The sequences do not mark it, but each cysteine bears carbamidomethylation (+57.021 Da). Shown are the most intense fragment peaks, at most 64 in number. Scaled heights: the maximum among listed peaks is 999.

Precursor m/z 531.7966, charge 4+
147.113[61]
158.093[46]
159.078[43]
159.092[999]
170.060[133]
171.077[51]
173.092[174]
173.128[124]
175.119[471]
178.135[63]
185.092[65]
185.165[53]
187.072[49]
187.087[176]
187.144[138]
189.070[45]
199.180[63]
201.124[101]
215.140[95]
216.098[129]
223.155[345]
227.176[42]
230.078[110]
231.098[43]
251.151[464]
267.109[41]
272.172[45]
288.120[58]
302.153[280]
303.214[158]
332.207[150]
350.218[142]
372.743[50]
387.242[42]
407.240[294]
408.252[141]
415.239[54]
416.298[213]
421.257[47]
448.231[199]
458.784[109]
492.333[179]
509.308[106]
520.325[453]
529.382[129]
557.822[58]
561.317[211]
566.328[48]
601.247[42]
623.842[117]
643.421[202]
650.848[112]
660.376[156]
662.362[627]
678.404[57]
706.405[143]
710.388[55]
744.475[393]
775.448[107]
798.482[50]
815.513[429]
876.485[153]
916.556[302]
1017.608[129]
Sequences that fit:
#1 HLVGLWTADNTTATNLLKR - 0.99
PTMs: none; Chemical formula: C94H154N28O28; Calculated mass: 2123.1487 Da; Share of listed intensity explained: 67%; Cleavages seen: 16 of 18; Measured neutral mass: 2123.157 Da; Stretches of unproven order: H1-L2, T7-A8
Peaks accounted for:
175.12,y1
303.21,y2
416.30,y3
529.38,y4
643.42,y5
744.48,y6
372.74,y6(2+)
815.51,y7
916.56,y8
458.78,y8(2+)
1017.61,y9
509.31,y9(2+)
566.33,y10(2+)
623.84,y11(2+)
251.15,b2
350.22,b3
407.24,b4
520.33,b5
706.41,b6
158.09,y1-NH3
798.48,y7-NH3
650.85,y12-NH3(2+)
332.21,b3-H2O
223.16,a2
492.33,a5
159.08,int. AD-CO
173.09,int. TA
187.07,int. AD
199.18,int. LL-CO
216.10,int. NT
227.18,int. LL
230.08,int. DN
288.12,int. TAD
159.09,W immonium

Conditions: This sample is of Mus musculus origin. Sample conditions: strain: GAN-KP gastric cancer cells; material: extracellular vesicles from conditioned medium. Peptides were generated by digestion with trypsin. Run on Q Exactive.